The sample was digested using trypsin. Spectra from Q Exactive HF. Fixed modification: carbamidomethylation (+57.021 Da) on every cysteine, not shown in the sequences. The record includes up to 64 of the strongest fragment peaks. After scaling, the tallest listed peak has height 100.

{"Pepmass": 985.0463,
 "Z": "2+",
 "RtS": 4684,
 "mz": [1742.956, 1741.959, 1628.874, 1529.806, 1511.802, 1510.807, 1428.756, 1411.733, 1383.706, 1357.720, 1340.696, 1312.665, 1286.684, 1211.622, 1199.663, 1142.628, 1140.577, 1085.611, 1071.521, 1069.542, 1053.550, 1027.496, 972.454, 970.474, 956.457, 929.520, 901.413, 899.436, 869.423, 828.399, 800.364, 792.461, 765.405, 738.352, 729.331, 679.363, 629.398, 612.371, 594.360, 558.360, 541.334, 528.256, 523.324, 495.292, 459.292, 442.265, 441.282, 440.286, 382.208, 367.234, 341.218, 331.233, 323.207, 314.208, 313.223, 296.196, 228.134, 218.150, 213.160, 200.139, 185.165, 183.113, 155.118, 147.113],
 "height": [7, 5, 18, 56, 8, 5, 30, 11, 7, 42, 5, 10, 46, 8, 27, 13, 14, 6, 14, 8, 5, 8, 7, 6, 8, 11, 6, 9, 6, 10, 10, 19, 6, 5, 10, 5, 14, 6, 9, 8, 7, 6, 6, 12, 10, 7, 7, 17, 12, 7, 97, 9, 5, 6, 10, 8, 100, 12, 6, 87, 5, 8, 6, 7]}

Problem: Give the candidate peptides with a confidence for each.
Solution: NILVTAASGGVGHYAVQLAK, 0.99

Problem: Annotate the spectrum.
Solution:
y1 +K 147.113
y2 +A 218.150
y3 +L 331.233
y4 +Q 459.292
y5 +V 558.360
y6 +A 629.398
y7 +Y 792.461
y8 +H 929.520
y10 +VG 1085.611
y11 +G 1142.628
y12 +G 1199.663
y13 +S 1286.684
y14 +A 1357.720
y14++ 679.363
y15 +A 1428.756
y16 +T 1529.806
y16++ 765.405
y17 +V 1628.874
y18 +L 1741.959
b2 +NI 228.134
b3 +L 341.218
b4 +V 440.286
b5 +T 541.334
b6 +A 612.371
b14 1340.696
b15 +A 1411.733
b16 +V 1510.807
y3-NH3 314.208
y4-H2O 441.282
y4-NH3 442.265
y16-H2O 1511.802
b3-H2O 323.207
b5-H2O 523.324
b6-H2O 594.360
a2 200.139
a3 313.223
internal LV-CO 185.165
internal LV 213.160
y18 iso1 1742.956

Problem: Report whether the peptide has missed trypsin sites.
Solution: No.

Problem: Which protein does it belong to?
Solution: Enoyl reductase (ER) domain-containing protein (KK1_022434, A0A151TP21), residues 159 to 178; it is shared, with other genes numbering 1.

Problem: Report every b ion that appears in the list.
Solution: b2, b3, b4, b5, b6, b14, b15 and b16.

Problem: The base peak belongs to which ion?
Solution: For m/z 228.134, the assignment is b2: the first 2 residues (NI), charge 1+.